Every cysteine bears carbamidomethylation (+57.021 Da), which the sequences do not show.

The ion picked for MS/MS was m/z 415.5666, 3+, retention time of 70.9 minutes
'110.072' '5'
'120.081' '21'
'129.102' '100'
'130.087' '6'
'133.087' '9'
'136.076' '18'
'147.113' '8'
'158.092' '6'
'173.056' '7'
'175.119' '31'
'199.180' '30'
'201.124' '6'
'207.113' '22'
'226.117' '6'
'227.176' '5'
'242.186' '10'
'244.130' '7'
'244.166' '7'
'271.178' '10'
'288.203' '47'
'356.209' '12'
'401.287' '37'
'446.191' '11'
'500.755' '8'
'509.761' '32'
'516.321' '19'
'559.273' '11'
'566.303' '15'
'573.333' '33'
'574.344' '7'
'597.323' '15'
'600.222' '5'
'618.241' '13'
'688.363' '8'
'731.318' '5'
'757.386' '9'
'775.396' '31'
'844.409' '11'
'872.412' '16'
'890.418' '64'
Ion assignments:
175.12  y1 +R
288.20  y2 +L
401.29  y3 +I
516.32  y4 +D
573.33  y5 +G
688.36  y6 +D
775.40  y7 +S
890.42  y8 +D
509.76  y9^2 +K
566.30  y10^2 +L
227.18  b2 +LL
844.41  b8
158.09  y1-NH3
271.18  y2-NH3
757.39  y7-H2O
872.41  y8-H2O
500.76  y9-H2O^2
199.18  a2
173.06  int(DG)
242.19  int(LK)
244.13  int(KD)
446.19  int(KDSD)
Match: LLKDSDGDILR, 0.99
Molecular formula: C53H93N15O19
Precursor mass error: +0.6 ppm
Share of listed intensity explained: 62%
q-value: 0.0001
Protein match: Large ribosomal subunit protein mL43 (MRPL51, Q06090)

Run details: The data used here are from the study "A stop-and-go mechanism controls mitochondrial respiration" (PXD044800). Material from Saccharomyces cerevisiae was analysed. Sample details: material: mitochondria. The digestion used trypsin. Data were collected on Orbitrap Exploris 480.